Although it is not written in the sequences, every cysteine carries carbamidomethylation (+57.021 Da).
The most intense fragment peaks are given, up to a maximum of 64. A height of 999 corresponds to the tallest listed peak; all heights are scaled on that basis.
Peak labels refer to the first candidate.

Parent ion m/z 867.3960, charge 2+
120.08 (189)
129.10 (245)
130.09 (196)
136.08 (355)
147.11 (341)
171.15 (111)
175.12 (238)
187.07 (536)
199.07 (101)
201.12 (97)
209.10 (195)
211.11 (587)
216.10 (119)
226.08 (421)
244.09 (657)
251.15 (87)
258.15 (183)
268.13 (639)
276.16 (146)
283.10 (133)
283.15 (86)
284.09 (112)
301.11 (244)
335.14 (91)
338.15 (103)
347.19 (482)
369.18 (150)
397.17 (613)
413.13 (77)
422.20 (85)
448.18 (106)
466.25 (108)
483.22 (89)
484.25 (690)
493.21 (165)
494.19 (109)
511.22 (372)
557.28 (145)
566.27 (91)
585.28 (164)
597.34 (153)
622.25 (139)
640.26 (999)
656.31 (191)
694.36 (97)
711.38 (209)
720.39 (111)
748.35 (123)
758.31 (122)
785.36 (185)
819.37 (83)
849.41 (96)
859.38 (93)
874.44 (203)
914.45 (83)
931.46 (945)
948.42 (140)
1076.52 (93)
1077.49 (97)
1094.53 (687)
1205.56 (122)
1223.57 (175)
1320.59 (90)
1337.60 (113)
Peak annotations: y1-H2O at 129.10 | y1-NH3 at 130.09 | imm. Y at 136.08 | y1 at 147.11 | GE internal at 187.07 | HA internal at 209.10 | b2 at 211.11 | EN-CO internal at 216.10 | EN-H2O internal at 226.08 | EN internal at 244.09 | LH internal at 251.15 | y2-H2O at 258.15 | b3 at 268.13 | y2 at 276.16 | GEN-H2O internal at 283.10 | N[-17.0265]GE internal at 284.09 | GEN internal at 301.11 | GYN internal at 335.14 | HAE internal at 338.15 | y3 at 347.19 | a4 at 369.18 | b4 at 397.17 | y4-H2O at 466.25 | a5 at 483.22 | y4 at 484.25 | b5-H2O at 493.21 | b5 at 511.22 | y5 at 597.34 | b6-H2O at 622.25 | b6 at 640.26 | y6-NH3 at 694.36 | y6 at 711.38 | y7 at 874.44 | y8 at 931.46 | y9-H2O at 1076.52 | y9-NH3 at 1077.49 | y9 at 1094.53 | y10-H2O at 1205.56 | y10 at 1223.57 | y11-NH3 at 1320.59
Proposed sequence: LN[-17.0265]GENEYGYNLHAEK (leaning)

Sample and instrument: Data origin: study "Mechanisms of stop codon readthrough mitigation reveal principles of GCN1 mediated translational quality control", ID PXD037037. Species in the dataset: Caenorhabditis elegans and Homo sapiens. Digestion of the proteins employed trypsin. The instrument was Q Exactive HF, and the fragmentation method was HCD.